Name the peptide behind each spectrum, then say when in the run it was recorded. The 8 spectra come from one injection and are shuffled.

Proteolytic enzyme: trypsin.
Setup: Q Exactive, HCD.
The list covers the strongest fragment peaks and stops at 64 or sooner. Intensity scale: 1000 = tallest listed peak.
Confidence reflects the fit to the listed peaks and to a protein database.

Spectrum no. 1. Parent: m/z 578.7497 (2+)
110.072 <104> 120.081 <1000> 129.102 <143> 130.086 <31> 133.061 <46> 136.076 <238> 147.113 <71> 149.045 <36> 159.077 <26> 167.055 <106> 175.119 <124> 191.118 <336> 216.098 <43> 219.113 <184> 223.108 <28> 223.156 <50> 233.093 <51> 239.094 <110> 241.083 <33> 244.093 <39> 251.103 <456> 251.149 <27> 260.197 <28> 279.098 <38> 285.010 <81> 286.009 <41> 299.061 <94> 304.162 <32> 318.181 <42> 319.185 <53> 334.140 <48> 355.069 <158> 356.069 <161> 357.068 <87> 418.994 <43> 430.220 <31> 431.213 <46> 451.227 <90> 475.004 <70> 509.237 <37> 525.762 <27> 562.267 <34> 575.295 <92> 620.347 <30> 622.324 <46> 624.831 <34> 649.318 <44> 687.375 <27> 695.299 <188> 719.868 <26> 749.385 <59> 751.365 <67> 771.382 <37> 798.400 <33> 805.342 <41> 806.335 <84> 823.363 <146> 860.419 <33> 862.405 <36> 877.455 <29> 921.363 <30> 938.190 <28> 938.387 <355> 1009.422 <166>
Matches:
  FADQDEFER 99%
Fragment annotation:
* 120.081 = imm. F
* 938.387 = y7
* 191.118 = a2
* 695.299 = y5
* 219.113 = b2
* 1009.422 = y8
* 823.363 = y6
* 175.119 = y1
* 451.227 = y3
* 806.335 = y6-NH3
* 334.140 = b3
* 216.098 = int DQ-CO
* 805.342 = y6-H2O
* 244.093 = int DQ
* 562.267 = y4-H2O
* 304.162 = y2
* 921.363 = y7-NH3
Retention time: 22.4 min

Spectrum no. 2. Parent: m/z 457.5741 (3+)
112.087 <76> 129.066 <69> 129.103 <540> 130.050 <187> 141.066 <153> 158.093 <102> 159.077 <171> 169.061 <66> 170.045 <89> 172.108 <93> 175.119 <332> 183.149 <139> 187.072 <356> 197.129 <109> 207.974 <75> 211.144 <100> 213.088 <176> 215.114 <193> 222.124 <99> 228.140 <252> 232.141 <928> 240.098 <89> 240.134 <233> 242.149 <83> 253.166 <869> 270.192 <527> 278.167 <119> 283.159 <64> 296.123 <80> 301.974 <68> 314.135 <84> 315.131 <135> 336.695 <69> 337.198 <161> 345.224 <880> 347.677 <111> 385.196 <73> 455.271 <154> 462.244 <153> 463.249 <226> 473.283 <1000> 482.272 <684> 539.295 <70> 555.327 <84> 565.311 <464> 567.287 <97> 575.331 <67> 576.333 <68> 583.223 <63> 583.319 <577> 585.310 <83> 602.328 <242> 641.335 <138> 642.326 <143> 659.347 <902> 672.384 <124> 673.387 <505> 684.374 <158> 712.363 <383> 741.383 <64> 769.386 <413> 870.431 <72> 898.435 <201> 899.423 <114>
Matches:
  IRPDTEGEQLGR 99%
Fragment annotation:
* 473.283 = y4
* 232.141 = y2
* 659.347 = y6
* 345.224 = y3
* 253.166 = b2-NH3
* 482.272 = b4
* 583.319 = b5
* 270.192 = b2
* 565.311 = b5-H2O
* 769.386 = b7
* 712.363 = b6
* 187.072 = int EG
* 175.119 = y1
* 602.328 = y5
* 898.435 = b8
* 215.114 = y2-NH3
* 213.088 = int PD
* 159.077 = int EG-CO
* 455.271 = y4-H2O
* 642.326 = y6-NH3
* 641.335 = y6-H2O
* 315.131 = int GEQ
* 347.677 = b6-H2O++
* 158.093 = y1-NH3
* 314.135 = int PDT
* 555.327 = a5
* 242.149 = int QL
* 296.123 = int PDT-H2O
* 112.087 = imm. R-NH3
* 385.196 = b7++
* 870.431 = a8
* 169.061 = int EG-H2O
* 283.159 = b5-H2O++
Retention time: 14.7 min

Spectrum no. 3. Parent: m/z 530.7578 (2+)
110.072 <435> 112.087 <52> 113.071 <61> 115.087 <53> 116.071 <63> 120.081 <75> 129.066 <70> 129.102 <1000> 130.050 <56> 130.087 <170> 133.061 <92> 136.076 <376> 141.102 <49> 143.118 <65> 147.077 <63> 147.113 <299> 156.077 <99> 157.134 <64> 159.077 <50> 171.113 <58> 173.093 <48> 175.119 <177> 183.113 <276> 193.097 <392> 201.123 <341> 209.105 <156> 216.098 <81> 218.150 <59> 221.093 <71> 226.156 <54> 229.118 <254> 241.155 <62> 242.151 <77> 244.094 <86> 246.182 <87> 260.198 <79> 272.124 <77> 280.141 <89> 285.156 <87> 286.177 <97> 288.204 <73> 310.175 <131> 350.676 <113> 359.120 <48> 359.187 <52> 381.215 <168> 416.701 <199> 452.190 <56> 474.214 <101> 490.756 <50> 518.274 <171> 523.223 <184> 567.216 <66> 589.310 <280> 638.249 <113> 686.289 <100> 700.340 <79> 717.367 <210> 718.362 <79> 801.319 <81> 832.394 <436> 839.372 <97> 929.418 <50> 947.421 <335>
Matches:
  LDN[Deamidated]QAHAYK 99%
Fragment annotation:
* 129.102 = y1-H2O
* 832.394 = y7
* 110.072 = imm. H
* 136.076 = imm. Y
* 201.123 = a2
* 947.421 = y8
* 147.113 = y1
* 589.310 = y5
* 229.118 = b2
* 717.367 = y6
* 416.701 = y7++
* 518.274 = y4
* 130.087 = y1-NH3
* 381.215 = y3
* 209.105 = int AH
* 310.175 = y2
* 350.676 = y6-NH3++
* 474.214 = y8++
* 280.141 = int AHA
* 244.094 = int N[Deamidated]Q
* 216.098 = int N[Deamidated]Q-CO
* 700.340 = y6-NH3
* 452.190 = int N[Deamidated]QAH
* 359.187 = y6++
* 929.418 = y8-H2O
* 359.120 = int DN[Deamidated]Q
Retention time: 10.4 min

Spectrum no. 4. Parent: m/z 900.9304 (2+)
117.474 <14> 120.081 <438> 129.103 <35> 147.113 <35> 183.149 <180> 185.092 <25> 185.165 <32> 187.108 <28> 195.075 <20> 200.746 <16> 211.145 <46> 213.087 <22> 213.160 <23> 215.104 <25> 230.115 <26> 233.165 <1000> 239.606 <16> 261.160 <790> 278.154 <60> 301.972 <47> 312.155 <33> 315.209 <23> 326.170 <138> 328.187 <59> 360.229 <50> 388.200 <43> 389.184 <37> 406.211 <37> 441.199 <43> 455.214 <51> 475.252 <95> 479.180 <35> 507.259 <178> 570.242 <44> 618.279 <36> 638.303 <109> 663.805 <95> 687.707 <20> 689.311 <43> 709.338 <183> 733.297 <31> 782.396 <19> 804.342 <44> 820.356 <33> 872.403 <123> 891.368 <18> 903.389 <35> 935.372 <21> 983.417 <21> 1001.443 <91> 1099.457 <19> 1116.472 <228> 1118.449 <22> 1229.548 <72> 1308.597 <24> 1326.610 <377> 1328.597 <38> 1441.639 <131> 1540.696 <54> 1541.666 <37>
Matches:
  FLVDPIDEYAMTQMK 99%
Fragment annotation:
* 233.165 = a2
* 261.160 = b2
* 120.081 = imm. F
* 1326.610 = y11
* 1116.472 = y9
* 709.338 = y6
* 183.149 = int PI-CO
* 507.259 = y4
* 326.170 = int DPI
* 1441.639 = y12
* 872.403 = y7
* 638.303 = y5
* 475.252 = b4
* 663.805 = y11++
* 1001.443 = y8
* 1229.548 = y10
* 278.154 = y2
* 328.187 = int LVD
* 1540.696 = y13
* 455.214 = int PIDE
* 360.229 = b3
* 211.145 = int PI
* 388.200 = y3-H2O
* 689.311 = int PIDEYA
* 441.199 = int DPID
* 406.211 = y3
* 389.184 = y3-NH3
* 618.279 = int PIDEY
* 147.113 = y1
* 129.103 = y1-H2O
* 479.180 = int DEYA
* 312.155 = int VDP
* 185.165 = int LV-CO
* 187.108 = int VD-CO
* 230.115 = int TQ
* 215.104 = int VD
* 185.092 = int DP-CO
* 1308.597 = y11-H2O
* 213.160 = int LV
* 213.087 = int DP
* 1099.457 = y9-NH3
Retention time: 58.9 min

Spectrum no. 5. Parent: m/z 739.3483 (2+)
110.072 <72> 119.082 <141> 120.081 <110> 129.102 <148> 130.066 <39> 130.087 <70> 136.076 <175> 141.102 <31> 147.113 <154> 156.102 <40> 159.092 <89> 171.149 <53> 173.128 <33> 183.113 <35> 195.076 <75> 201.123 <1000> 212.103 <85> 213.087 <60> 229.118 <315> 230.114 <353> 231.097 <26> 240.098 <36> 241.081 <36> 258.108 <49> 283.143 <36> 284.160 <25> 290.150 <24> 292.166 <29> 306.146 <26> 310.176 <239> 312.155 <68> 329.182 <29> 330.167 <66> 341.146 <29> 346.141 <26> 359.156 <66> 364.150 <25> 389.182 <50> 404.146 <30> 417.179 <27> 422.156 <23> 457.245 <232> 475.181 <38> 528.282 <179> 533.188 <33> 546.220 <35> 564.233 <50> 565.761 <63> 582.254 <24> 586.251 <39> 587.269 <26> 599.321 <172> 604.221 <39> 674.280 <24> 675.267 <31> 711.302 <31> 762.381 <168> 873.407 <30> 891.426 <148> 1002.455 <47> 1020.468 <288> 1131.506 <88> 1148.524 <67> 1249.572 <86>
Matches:
  DITQEEYAAFYK 99%
Fragment annotation:
* 201.123 = a2
* 230.114 = int TQ
* 229.118 = b2
* 1020.468 = y8
* 310.176 = y2
* 457.245 = y3
* 528.282 = y4
* 136.076 = imm. Y
* 599.321 = y5
* 762.381 = y6
* 147.113 = y1
* 891.426 = y7
* 129.102 = y1-H2O
* 120.081 = imm. F
* 1131.506 = y9-NH3
* 1249.572 = y10
* 212.103 = int TQ-H2O
* 130.087 = y1-NH3
* 312.155 = b3-H2O
* 1148.524 = y9
* 330.167 = b3
* 359.156 = int TQE
* 565.761 = y9-H2O++
* 258.108 = int QE
* 1002.455 = y8-H2O
* 240.098 = int QE-H2O
* 404.146 = int EEY-H2O
* 873.407 = y7-H2O
* 341.146 = int TQE-H2O
* 292.166 = y2-H2O
* 587.269 = b5
* 306.146 = int YAA
* 346.141 = int EYA-H2O
* 364.150 = int EYA
* 290.150 = int AAF
* 422.156 = int EEY
Retention time: 41.6 min

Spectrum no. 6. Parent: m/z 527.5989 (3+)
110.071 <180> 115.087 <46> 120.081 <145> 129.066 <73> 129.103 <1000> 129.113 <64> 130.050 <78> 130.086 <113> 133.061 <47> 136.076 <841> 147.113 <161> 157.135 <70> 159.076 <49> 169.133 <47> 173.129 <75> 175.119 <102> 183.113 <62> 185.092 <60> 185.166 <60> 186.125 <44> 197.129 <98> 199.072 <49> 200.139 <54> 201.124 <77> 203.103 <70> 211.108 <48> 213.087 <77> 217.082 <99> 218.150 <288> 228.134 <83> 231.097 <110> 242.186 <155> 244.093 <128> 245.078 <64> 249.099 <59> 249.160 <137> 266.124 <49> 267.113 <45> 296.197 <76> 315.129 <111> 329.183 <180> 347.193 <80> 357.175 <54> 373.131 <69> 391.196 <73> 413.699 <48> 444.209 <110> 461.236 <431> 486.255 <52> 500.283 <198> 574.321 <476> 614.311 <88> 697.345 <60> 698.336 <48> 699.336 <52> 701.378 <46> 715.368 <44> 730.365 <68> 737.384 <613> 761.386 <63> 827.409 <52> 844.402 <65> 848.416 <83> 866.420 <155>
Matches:
  LKDEQTEYLNEAK 99%
Fragment annotation:
* 129.103 = y1-H2O
* 136.076 = imm. Y
* 737.384 = y6
* 574.321 = y5
* 461.236 = y4
* 218.150 = y2
* 329.183 = y3-H2O
* 147.113 = y1
* 866.420 = y7
* 242.186 = b2
* 244.093 = int NE
* 130.086 = y1-NH3
* 315.129 = int NEA
* 231.097 = int TE
* 444.209 = y4-NH3
* 217.082 = int DE-CO
* 614.311 = b5
* 228.134 = int LN
* 848.416 = y7-H2O
* 347.193 = y3
* 201.124 = y2-NH3
* 213.087 = int TE-H2O
* 391.196 = int YLN
* 203.103 = int TE-CO
* 844.402 = b7
* 245.078 = int DE
* 697.345 = b6-H2O
* 357.175 = int LNE
* 200.139 = y2-H2O
* 486.255 = b4
* 413.699 = b7-H2O++
* 698.336 = b6-NH3
* 715.368 = b6
Retention time: 18.9 min

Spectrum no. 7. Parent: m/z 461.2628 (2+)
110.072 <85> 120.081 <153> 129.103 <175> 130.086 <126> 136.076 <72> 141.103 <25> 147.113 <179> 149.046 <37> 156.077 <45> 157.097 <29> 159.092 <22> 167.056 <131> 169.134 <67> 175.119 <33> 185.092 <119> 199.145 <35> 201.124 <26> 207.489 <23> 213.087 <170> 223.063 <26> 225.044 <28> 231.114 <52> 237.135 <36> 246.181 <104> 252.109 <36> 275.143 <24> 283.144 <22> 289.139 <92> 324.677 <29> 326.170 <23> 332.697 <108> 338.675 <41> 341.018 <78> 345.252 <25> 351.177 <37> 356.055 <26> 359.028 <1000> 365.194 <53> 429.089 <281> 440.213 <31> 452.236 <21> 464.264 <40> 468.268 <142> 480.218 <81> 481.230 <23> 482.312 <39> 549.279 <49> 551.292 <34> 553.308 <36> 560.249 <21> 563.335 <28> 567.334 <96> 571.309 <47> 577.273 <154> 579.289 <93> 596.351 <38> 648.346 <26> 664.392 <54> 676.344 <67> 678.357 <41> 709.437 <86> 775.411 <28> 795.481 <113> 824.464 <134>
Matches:
  PDLNHVVK 99%
Fragment annotation:
* 147.113 = y1
* 129.103 = y1-H2O
* 213.087 = b2
* 577.273 = b5
* 824.464 = y7
* 130.086 = y1-NH3
* 185.092 = a2
* 246.181 = y2
* 289.139 = b5++
* 709.437 = y6
* 110.072 = imm. H
* 480.218 = int DLNH
* 676.344 = b6
* 365.194 = int LNH
* 549.279 = a5
* 338.675 = b6++
* 464.264 = int LNHV
* 482.312 = y4
* 596.351 = y5
* 351.177 = int NHV
* 440.213 = b4
* 775.411 = b7
* 648.346 = a6
* 345.252 = y3
* 326.170 = b3
* 560.249 = b5-NH3
Retention time: 31.4 min

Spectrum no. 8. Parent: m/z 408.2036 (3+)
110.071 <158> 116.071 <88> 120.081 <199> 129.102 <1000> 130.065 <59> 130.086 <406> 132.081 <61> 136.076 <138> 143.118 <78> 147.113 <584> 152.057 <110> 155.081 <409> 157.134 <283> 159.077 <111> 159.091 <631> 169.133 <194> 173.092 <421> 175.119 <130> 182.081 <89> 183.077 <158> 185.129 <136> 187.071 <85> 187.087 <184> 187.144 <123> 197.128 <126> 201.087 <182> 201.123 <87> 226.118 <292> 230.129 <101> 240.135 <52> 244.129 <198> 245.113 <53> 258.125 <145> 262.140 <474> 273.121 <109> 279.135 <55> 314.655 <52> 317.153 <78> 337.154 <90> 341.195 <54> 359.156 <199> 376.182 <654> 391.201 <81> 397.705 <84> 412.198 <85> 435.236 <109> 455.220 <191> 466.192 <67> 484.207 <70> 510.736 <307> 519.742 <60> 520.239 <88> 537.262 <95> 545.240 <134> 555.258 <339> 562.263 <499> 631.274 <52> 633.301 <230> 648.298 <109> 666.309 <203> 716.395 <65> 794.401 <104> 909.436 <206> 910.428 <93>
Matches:
  IAEDKEQFDK 99%
Fragment annotation:
* 129.102 = y1-H2O
* 147.113 = y1
* 262.140 = y2
* 130.086 = y1-NH3
* 555.258 = y9++
* 510.736 = y8-H2O++
* 157.134 = a2
* 909.436 = y7
* 666.309 = y5
* 120.081 = imm. F
* 244.129 = y2-H2O
* 455.220 = y7++
* 185.129 = b2
* 648.298 = y5-H2O
* 794.401 = y6
* 537.262 = y4
* 520.239 = y4-NH3
* 397.705 = y6++
* 391.201 = y3-H2O
* 519.742 = y8++
* 245.113 = y2-NH3
Retention time: 11.5 min